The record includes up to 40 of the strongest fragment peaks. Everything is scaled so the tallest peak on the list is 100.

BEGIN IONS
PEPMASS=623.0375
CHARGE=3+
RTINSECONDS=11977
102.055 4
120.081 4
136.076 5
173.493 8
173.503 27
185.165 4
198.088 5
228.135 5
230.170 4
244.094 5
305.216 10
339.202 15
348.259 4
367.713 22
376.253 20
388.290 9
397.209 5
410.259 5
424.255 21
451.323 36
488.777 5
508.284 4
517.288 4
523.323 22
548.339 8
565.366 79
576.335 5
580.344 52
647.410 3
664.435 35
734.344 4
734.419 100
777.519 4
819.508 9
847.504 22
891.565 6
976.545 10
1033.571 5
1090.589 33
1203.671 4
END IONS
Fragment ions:
- y1 +K(tmtpro), 451.323
- y2 +N, 565.366
- y3 +V, 664.435
- y4 +L, 777.519
- y6 +GG, 891.565
- b1 +(tmtpro)-A, 376.253
- b2 +F, 523.323
- b3 +G, 580.344
- b5 +PG, 734.419
- b6 +L, 847.504
- b7 +E, 976.545
- b8 +G, 1033.571
- b9 +G, 1090.589
- b10 +L, 1203.671
- y2-17, 548.339
- y3-17, 647.410
- a1, 348.259
- a6, 819.508
- int. GGL, 228.135
- int. EGG, 244.094
- int. PGLE, 397.209
- imm. E, 102.055
- imm. F, 120.081
- whole tag, 305.216
Call: (tmtpro)-AFGPGLEGGLVNK(tmtpro) - near certain
Modifications: a TMTpro tag on the N-terminus and a TMTpro tag on K13
Elemental formula: C73[13C]14H141N17[15N]4O23
Share of listed intensity explained: 77%
Backbone bonds with an ion: 11 of 12
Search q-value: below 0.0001
Protein: Filamin-C (Flnc, Q8VHX6)
Residues: 1356-1368

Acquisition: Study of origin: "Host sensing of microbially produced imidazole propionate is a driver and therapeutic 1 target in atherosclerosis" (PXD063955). Sample species: Mus musculus. Digest: trypsin. The fragmentation method was HCD, and the measurements were made on Orbitrap Fusion.